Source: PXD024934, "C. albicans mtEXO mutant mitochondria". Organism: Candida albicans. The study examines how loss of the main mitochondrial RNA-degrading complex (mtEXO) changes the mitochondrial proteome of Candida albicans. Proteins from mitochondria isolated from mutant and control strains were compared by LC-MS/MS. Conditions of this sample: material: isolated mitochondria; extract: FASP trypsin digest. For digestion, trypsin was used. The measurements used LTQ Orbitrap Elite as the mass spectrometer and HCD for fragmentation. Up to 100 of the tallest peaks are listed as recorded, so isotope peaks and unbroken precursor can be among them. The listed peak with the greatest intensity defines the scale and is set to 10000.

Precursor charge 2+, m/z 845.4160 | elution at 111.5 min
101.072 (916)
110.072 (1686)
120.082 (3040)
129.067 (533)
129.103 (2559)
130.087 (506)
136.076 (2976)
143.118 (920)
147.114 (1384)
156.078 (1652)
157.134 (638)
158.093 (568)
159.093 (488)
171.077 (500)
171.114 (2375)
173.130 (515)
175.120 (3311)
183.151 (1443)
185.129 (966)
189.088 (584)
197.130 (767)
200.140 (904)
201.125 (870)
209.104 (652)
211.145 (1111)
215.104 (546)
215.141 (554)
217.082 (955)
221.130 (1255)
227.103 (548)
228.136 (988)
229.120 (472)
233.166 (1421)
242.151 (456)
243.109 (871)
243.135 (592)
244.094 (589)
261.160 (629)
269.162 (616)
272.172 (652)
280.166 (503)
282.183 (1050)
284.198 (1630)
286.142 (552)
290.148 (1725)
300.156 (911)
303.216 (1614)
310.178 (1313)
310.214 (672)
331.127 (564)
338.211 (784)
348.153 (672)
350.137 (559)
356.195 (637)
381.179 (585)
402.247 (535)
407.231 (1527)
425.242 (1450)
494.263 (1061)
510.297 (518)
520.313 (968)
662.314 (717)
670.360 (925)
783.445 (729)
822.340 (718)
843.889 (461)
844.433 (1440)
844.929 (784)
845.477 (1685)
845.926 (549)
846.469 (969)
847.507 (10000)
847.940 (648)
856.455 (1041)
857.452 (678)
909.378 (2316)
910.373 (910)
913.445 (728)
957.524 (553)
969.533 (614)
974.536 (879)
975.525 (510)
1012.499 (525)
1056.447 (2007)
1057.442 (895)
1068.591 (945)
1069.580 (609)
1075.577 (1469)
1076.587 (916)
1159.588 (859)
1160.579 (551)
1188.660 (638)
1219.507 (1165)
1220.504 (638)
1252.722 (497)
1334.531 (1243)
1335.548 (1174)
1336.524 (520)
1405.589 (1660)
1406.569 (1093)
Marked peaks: 136.076 immonium Y, 110.072 immonium H, 156.078 y1, 217.082 b2, 1068.591 y10, 670.360 y6, 101.072 immonium Q, 783.445 y7, 356.195 y3, 269.162 y2, 189.088 a2, 331.127 b3
Possible identities:
* TDNQYDAVISNLSLH | fairly high, 90%
Modifications: none; Elemental formula: C72H112N20O27; Species: Candida albicans; Measured neutral mass: 1688.817 Da; Termini: one end was not made by the enzyme; Stretches of unproven order: T1-D2, Q4-Y5, D6-V8, S10-L12